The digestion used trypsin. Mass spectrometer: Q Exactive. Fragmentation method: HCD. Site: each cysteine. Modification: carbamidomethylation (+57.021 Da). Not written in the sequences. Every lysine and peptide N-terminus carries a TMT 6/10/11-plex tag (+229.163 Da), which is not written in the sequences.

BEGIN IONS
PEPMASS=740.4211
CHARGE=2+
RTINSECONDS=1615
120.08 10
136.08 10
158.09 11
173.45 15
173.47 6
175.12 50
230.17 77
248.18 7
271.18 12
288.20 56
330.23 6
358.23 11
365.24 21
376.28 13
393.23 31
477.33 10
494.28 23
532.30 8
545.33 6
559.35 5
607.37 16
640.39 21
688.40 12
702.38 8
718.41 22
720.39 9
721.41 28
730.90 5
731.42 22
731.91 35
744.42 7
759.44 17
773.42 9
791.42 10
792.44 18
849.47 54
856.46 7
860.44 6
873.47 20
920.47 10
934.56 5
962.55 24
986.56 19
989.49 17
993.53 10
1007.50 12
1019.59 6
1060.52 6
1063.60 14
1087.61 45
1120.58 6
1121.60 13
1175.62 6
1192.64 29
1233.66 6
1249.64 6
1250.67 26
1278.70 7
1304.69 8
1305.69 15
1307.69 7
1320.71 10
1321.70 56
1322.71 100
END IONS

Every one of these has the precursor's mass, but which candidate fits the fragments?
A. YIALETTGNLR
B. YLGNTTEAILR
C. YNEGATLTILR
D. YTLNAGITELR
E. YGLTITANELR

It's D: YTLNAGITELR. Number of matched b and y ions: 5 for A, 5 for B, 5 for C, 16 for D and 6 for E.

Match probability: 99%
Labelled peaks: 230.17 is whole tag, 288.20 is y2, 849.47 is b6, 175.12 is y1, 1087.61 is y10, 731.91 is p-NH3++, 393.23 is b1, 1192.64 is b9, 721.41 is b4, 962.55 is b7, 494.28 is b2, 731.42 is p-H2O++, 365.24 is a1, 873.47 is y8, 986.56 is y9, 792.44 is b5, 759.44 is y7, 607.37 is b3, 1063.60 is b8, 688.40 is y6, 271.18 is y2-NH3, 158.09 is y1-NH3, 136.08 is imm. Y, 856.46 is y8-NH3, 1175.62 is b9-NH3, 934.56 is a7